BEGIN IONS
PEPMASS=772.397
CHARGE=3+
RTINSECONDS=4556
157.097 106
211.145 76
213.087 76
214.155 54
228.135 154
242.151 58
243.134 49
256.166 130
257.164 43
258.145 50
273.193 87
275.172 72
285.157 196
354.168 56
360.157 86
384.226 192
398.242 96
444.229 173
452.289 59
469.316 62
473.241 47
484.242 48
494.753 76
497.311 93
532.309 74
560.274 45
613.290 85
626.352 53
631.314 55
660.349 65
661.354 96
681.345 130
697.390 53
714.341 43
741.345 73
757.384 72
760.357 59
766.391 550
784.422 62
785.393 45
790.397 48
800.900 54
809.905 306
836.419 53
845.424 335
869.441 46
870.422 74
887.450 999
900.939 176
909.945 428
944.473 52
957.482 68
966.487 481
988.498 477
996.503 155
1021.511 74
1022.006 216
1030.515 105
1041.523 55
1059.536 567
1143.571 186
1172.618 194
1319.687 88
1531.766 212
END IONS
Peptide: VGVQLEASPDFLATPEEKEQK
Reliability: firm, 99%
Lower-ranked matches: nothing close
Chemical formula: C102H163N25O36 | Share of listed intensity explained: 92% | Backbone bonds with an ion: 16 of 20 | Organism: Mus musculus | Precursor neutral mass: 2314.169 Da | Stretches of unproven order: V1-G2, P9-D10, K18-E19, Q20-K21
Matched peaks:
y7	887.450
y9	1059.536
y13++	766.391
y17++	966.487
y8	988.498
y16++	909.945
y15++	845.424
y14++	809.905
y18-NH3++	1022.006
y13	1531.766
int(GVQ)	285.157
y10	1172.618
b4	384.226
b11	1143.571
y16-H2O++	900.939
y7++	444.229
b10	996.503
int(VQ)	228.135
b3	256.166
b2	157.097
y18++	1030.515
int(GVQL)	398.242
y5	661.354
b5	497.311
y11	1319.687
int(PDF)	360.157
int(PEEKE)	613.290
int(PD)	213.087
y8++	494.753
y4	532.309
y7-NH3	870.422
y18-H2O++	1021.511
int(PEEKEQ)	741.345
y2	275.172
y13-H2O++	757.384
y17-H2O++	957.482
y11++	660.349
a5	469.316
b8	784.422
int(QL)	242.151
y9-H2O	1041.523
y14-H2O++	800.900
int(QL-CO)	214.155
b6	626.352
b7	697.390
y15-H2O++	836.419
y2-NH3	258.145
int(LE)	243.134
y6	790.397
int(PEEK)	484.242
int(PDFL)	473.241
y7-H2O	869.441
y2-H2O	257.164

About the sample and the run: The sample analysed here came from Mus musculus. Extracellular vesicles were isolated from embryonic day 10.5 placentas of control mice and mice with a uterine-specific Nodal knockout. Proteomes of the vesicles were compared to see whether they reflect impaired placentation and midgestational pregnancy complications. Experimental condition: material: placental extracellular vesicles; time: embryonic day 10.5; extract: size exclusion chromatography EVs, gel band. Digestion was done with trypsin. MS/MS acquired on Orbitrap Fusion.